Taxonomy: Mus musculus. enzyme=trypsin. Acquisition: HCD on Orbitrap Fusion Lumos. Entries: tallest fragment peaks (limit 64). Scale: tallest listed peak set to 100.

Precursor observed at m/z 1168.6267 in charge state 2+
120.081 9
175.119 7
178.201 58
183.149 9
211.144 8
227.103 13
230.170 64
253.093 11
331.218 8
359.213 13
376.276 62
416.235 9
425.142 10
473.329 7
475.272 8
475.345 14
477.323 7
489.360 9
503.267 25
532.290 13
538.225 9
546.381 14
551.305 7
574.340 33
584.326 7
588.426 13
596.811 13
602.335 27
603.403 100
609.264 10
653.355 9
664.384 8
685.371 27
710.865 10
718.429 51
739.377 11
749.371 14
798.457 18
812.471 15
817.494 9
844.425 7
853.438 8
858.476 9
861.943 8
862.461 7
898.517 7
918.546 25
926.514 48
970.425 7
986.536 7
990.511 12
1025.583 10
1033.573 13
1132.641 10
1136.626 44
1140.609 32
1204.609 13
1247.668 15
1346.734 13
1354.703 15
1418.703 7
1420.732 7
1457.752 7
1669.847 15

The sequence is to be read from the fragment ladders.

The precursor has m/z 1168.6267 and charge 2+, which gives a neutral mass of 2335.239 Da.

y series, C-terminal residue first, counted from water plus a proton (19.018):
y1 376.276: +357.258 = K(+229.16)
y2 489.360: +113.084 = L/I
y3 546.381: +57.021 = G
y4 603.403: +57.022 = G
y5 718.429: +115.026 = tentatively D
y6 817.494: +99.065 = V
y7 918.546: +101.052 = T
y8 1033.573: +115.027 = D
y9 1132.641: +99.068 = V
y10 1247.668: +115.027 = D
y11 1346.734: +99.066 = V
The whole peptide (MH+) lies 989.51 above the last y ion, matching an unread stretch

b series, N-terminal end first, starting from the mass of a proton (1.007):
b1 359.213: +358.206 = E with the terminal +229.16
b2 416.235: +57.022 = G
b3 503.267: +87.032 = S
b4 602.335: +99.068 = V
b5 749.371: +147.036 = M(+15.99)
b6 862.461: +113.090 = L/I
b7 990.511: +128.050 = Q
b9 1204.609: +214.098 = a gap consistent with D + V
b11 1418.703: +214.094 = a gap consistent with D + V

These singly charged ions give only part of the sequence: [TMT6plex]-EGSVM[Oxidation]LQVDVDTV[gap 115.026]GGLK[TMT6plex]. Mass does not tell L from I, so L stands for either.

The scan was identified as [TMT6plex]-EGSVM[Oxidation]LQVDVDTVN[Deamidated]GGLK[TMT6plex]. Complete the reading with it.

Gap 115.026 -> N[Deamidated] (115.027)
Its calculated mass is 2335.235 Da, and the precursor gives 2335.239.

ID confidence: almost certain
Interpreted peaks: tag ion (230.170); a1 (331.218); b1 (359.213); y1 (376.276); b2 (416.235); a3 (475.272); y2 (489.360); b3 (503.267); y3 (546.381); a4 (574.340); b4-H2O (584.326); b4 (602.335); y4 (603.403); b5-CH4SO (685.371); y5 (718.429); b5 (749.371); b6-CH4SO (798.457); y6 (817.494); b6 (862.461); y7 (918.546); b7-CH4SO (926.514); b7 (990.511); b8-CH4SO (1025.583); y8 (1033.573); y9 (1132.641); prec-CH4SO 2+ (1136.626); b9-CH4SO (1140.609); b9 (1204.609); y10 (1247.668); y11 (1346.734); b11-CH4SO (1354.703); b11 (1418.703); b14-CH4SO (1669.847)